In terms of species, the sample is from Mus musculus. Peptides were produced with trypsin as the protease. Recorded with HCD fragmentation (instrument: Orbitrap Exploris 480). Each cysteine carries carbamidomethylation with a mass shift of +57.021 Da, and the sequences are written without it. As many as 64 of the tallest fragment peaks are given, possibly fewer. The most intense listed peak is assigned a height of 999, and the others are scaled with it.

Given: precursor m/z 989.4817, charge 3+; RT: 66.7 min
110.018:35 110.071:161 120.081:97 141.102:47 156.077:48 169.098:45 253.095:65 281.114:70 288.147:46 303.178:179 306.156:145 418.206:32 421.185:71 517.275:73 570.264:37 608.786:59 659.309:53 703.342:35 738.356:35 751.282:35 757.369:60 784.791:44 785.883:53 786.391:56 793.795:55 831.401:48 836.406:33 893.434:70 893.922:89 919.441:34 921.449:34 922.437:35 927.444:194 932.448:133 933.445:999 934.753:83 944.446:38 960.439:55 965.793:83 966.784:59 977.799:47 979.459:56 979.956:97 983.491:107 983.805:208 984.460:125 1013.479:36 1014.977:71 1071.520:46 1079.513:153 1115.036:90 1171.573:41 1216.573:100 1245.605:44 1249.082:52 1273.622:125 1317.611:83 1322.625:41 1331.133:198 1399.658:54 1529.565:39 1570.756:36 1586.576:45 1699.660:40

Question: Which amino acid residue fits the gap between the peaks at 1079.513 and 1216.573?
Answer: The spacing comes out at 137.060. That corresponds to histidine (H), residue mass 137.059.

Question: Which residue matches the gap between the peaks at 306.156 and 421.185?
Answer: The observed gap, 115.029, agrees with the residue mass of asparagine (N) with deamidation, 115.027.

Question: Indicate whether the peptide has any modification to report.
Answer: Yes. Modification entry: deamidation on N4.

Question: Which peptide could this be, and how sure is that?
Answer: APHN[Deamidated]GFLSLAGDNTGPVTHFTQADVDAGR
Est. probability: 90%

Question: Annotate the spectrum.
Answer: 110.07 imm H; 120.08 imm F; 141.10 a2; 169.10 b2; 253.10 internal HN[Deamidated]; 288.15 b3-18; 303.18 y3; 306.16 b3; 418.21 y4; 421.19 b4; 517.28 y5; 608.79 y11(2+); 659.31 y12(2+); 703.34 y7; 738.36 b7; 757.37 y14(2+); 785.88 y15(2+); 786.39 y15(2+) 13C; 831.40 y8; 836.41 y16(2+); 893.43 y17(2+); 921.45 b9-17; 932.45 y9; 933.45 y27(3+); 944.45 b19(2+); 965.79 y28(3+); 979.46 y19(2+); 979.96 y19(2+) 13C; 983.81 precursor-17(3+); 1014.98 y20(2+); 1071.52 y21(2+); 1079.51 y10; 1115.04 y22(2+); 1171.57 y23(2+); 1216.57 y11; 1273.62 y25(2+); 1317.61 y12; 1322.63 y26-17(2+); 1331.13 y26(2+); 1399.66 y27(2+); 1570.76 y15